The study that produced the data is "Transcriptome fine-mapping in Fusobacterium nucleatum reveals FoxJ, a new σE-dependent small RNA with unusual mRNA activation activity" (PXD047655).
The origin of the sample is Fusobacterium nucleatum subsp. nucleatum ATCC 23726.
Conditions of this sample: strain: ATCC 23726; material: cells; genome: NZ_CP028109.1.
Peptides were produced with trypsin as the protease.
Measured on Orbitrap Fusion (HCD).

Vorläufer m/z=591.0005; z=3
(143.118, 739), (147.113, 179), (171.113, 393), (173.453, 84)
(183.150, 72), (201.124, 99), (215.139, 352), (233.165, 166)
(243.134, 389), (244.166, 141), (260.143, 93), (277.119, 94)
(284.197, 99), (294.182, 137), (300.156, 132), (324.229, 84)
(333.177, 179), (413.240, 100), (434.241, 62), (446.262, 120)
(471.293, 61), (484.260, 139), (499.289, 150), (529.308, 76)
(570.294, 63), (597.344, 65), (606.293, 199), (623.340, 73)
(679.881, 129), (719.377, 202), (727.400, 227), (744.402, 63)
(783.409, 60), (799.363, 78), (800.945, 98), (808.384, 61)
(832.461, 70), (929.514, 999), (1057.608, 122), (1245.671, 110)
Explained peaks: y1 +K at 147.113; y3 +GE at 333.177; y4 +I at 446.262; y5 +C(+57.02) at 606.293; y6 +L at 719.377; y7 +I at 832.461; y8 +P at 929.514; y9 +K at 1057.608; y9(2+) at 529.308; y11 +GM at 1245.671; y11(2+) at 623.340; y12(2+) +I at 679.881; y13(2+) +E at 744.402; y14(2+) +L at 800.945; b2 +AV at 171.113; b3 +L at 284.197; b4 +E at 413.240; a2 at 143.118; internal LE-CO at 215.139; internal LE at 243.134; internal MK at 260.143; internal EIG at 300.156; internal PIL at 324.229; internal PILC(+57.02) at 484.260; internal PILC(+57.02)I at 597.344
Best hit: AVLEIGMKPILC(+57.02)IGEK
Assignment confidence: firm
Elemental formula: C79H139N19O22S2; Calculated mass: 1769.9783 Da; Backbone bonds with an ion: 12 of 15; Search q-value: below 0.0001; Protein match: Triosephosphate isomerase (tpiA, Q8RDX7); Measured neutral mass: 1769.980 Da; Order not shown by the fragments: A1-V2, G6-M7, G14-E15
Probably co-isolated: KAGELIDIENDFEFK, 3+, precursor 589.97. Ions: y2 at 294.182; b5 at 499.289; y4 at 570.294; b7 at 727.400; y6 at 799.363